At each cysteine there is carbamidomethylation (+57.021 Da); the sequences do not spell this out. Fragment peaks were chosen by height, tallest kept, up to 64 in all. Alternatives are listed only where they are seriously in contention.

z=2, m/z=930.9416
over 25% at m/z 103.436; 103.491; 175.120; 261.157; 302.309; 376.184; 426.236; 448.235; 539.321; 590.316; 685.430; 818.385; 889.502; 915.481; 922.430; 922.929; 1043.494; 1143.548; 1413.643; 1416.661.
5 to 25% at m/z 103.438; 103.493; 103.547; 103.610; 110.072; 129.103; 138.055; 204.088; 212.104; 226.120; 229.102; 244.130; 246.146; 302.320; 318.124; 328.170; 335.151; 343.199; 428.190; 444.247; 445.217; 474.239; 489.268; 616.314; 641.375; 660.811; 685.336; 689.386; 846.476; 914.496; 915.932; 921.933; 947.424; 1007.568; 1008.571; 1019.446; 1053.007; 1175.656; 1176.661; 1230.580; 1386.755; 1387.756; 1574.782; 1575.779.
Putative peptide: SSNRWSPVEGPTDICR (secure)
Modified residues: only the fixed ones
Bonds covered: 8 of 15
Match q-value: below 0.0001
Taxon: Bos taurus
Precursor neutral mass: 1859.869 Da
Marked peaks: y1 = 175.120 | y2-17 = 318.124 | y2 = 335.151 | b4-17 = 428.190 | b4 = 445.217 | y3 = 448.235 | y7 = 818.385 | parent-18^2 = 921.933 | parent-17^2 = 922.430 | parent-17^2 13C = 922.929 | y8 = 947.424 | b9 = 1043.494 | y10 = 1143.548 | y11 = 1230.580 | b13 = 1413.643 | y12 = 1416.661

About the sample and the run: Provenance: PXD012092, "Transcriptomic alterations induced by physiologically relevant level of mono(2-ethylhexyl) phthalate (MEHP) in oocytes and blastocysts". Biological source: Bos taurus. Conditions of this sample: material: in vitro matured oocytes (pool of 200). Cleavage enzyme: trypsin. Mass spectrometer: Q Exactive.